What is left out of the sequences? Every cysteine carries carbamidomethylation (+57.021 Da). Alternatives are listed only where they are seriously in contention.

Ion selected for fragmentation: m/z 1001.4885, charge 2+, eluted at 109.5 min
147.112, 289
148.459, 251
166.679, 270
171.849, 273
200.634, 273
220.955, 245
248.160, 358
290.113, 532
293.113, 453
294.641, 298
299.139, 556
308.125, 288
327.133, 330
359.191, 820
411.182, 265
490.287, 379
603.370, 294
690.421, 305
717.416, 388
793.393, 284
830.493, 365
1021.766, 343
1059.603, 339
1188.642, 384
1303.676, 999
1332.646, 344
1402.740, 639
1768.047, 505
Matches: {"GSYYEVDEQTLNIIETK": "99%"}
Mods: none | Formula: C88H136N20O33 | Mass error: +2.3 ppm | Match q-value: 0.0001 | Observed mass: 2000.962 Da | Order taken from the database: G1-Y3, Y4-E5, Q9-T10, I14-E15
Labelled peaks: 147.112 is y1, 248.160 is y2, 490.287 is y4, 603.370 is y5, 717.416 is y6, 830.493 is y7, 1059.603 is y9, 1188.642 is y10, 1303.676 is y11, 1402.740 is y12, 308.125 is b3, 359.191 is y3-18, 290.113 is b3-18, 293.113 is int YE, 299.139 is int YY-28, 327.133 is int YY

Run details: In terms of species, the sample is from Sparus aurata. Protease used: trypsin. Which instrument? Q Exactive.